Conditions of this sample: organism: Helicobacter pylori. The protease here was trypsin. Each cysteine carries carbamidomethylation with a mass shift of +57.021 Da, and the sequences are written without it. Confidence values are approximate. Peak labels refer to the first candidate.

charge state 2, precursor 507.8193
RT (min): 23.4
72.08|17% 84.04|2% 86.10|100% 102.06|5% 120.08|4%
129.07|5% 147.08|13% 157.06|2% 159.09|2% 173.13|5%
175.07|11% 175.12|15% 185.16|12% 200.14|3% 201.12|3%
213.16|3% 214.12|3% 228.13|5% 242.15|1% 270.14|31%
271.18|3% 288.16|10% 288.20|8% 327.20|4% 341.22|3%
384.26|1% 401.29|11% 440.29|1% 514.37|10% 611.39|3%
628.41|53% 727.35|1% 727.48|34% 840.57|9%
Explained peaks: imm(V) (72.08), imm(L/I) (86.10), a2 (147.08), b2-H2O (157.06), internal SL-CO (173.13), b2 (175.07), y1 (175.12), internal LV-CO (185.16), internal NL-CO (200.14), internal SL (201.12), internal LV (213.16), internal VN (214.12), internal NL (228.13), b3-H2O (270.14), y2-NH3 (271.18), b3 (288.16), y2 (288.20), internal LVN (327.20), internal NLI (341.22), y3-NH3 (384.26), y3 (401.29), internal LVNL (440.29), y4 (514.37), y5-NH3 (611.39), y5 (628.41), y6 (727.48), y7 (840.57)
Assignment: SSLVNLILR, probability 99%
Modified residues: none | Elemental formula: C45H83N13O13 | Calculated mass: 1013.6233 Da | Precursor mass error: +0.7 ppm | Intensity explained: 95% | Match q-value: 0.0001 | Observed mass: 1013.624 Da | Order taken from the database: none